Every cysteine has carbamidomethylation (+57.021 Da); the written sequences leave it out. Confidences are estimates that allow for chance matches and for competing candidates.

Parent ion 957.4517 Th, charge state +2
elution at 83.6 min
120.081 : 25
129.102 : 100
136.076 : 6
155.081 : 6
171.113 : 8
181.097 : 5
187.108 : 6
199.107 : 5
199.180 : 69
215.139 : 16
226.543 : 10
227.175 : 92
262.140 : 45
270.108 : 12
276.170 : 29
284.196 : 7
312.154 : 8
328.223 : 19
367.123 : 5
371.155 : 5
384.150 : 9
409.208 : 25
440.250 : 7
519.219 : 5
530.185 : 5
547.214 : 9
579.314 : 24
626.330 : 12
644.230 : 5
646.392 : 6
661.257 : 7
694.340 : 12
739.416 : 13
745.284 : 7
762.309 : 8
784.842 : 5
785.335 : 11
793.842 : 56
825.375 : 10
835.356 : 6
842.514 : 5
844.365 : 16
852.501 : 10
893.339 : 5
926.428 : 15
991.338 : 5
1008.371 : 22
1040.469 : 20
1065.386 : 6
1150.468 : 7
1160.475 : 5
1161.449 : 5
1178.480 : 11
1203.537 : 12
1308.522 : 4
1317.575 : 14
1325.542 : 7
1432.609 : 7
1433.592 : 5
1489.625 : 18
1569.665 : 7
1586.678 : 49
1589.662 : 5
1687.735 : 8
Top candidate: ILTPGDNYNTMDGLFKD
Confidence: very high
Modified residues: none; Matched intensity: 69%; Bonds covered: 13 of 16; Source protein: Maltose-binding periplasmic protein (Ferpe_0984, H9UC51); Location: 223-239; Observed mass: 1912.889 Da; Termini: one end was not made by the enzyme
Peaks accounted for: Imm-F at 120.081; Imm-Y at 136.076; internal-PG at 155.081; internal-GL at 171.113; internal-TP-18 at 181.097; internal-TP at 199.107; a2 at 199.180; internal-LT at 215.139; b2 at 227.175; y2 at 262.140; internal-PGD at 270.108; internal-FK at 276.170; b3 at 328.223; internal-TPGD at 371.155; internal-PGDN at 384.150; y3 at 409.208; internal-PGDNY at 547.214; y5 at 579.314; internal-PGDNYN at 661.257; y6 at 694.340; y14-18^2 at 784.842; y14-17^2 at 785.335; y14^2 at 793.842; y7 at 825.375; y15-18^2 at 835.356; y15^2 at 844.365; y8 at 926.428; y9 at 1040.469; y10 at 1203.537; y11 at 1317.575; y12 at 1432.609; y13 at 1489.625; y14-17 at 1569.665; y14 at 1586.678; y15 at 1687.735

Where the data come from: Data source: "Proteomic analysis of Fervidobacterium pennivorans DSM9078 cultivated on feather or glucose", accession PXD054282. Derived from Fervidobacterium pennivorans DSM 9078. Sample conditions: strain: DSM 9078; genome: CP003260. Protease used: trypsin. The instrument in this experiment was Orbitrap Exploris 480.